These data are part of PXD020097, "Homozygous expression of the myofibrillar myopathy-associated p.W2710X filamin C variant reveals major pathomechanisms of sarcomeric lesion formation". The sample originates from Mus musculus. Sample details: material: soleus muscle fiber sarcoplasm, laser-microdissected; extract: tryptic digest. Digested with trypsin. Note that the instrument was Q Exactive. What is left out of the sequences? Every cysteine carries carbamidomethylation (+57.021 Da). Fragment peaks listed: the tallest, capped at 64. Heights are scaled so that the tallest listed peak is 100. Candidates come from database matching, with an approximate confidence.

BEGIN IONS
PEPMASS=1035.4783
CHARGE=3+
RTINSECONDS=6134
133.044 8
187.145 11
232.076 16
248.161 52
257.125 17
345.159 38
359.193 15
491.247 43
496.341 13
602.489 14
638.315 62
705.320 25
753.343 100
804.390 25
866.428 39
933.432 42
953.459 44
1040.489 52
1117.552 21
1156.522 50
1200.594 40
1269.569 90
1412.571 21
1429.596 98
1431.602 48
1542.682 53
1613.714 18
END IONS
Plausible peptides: {"AGQYDGLVELATICALCNDSSLDFNETK": "99%"}
Error: +0.5 ppm; Matched intensity: 87%; Bonds covered: 16 of 27; Protein: Sarcoplasmic/endoplasmic reticulum calcium ATPase 1 (Atp2a1, Q8R429); Residues: 404-431; Taxon: Mus musculus; Precursor neutral mass: 3103.413 Da; Stretches of unproven order: A1-Q3, Y4-L7, L10-A11, T12-C14, N18-D19, N25-E26, T27-K28
Identified fragments: 133.044 imm(C(cam)); 232.076 internal CA; 248.161 y2; 257.125 b3; 345.159 internal ICA; 359.193 y3-H2O; 491.247 y4; 638.315 y5; 705.320 b7; 753.343 y6; 804.390 b8; 866.428 y7; 933.432 b9; 953.459 y8; 1040.489 y9; 1117.552 b11; 1200.594 b12-H2O; 1269.569 y11; 1412.571 y12-NH3; 1429.596 y12; 1542.682 y13; 1613.714 y14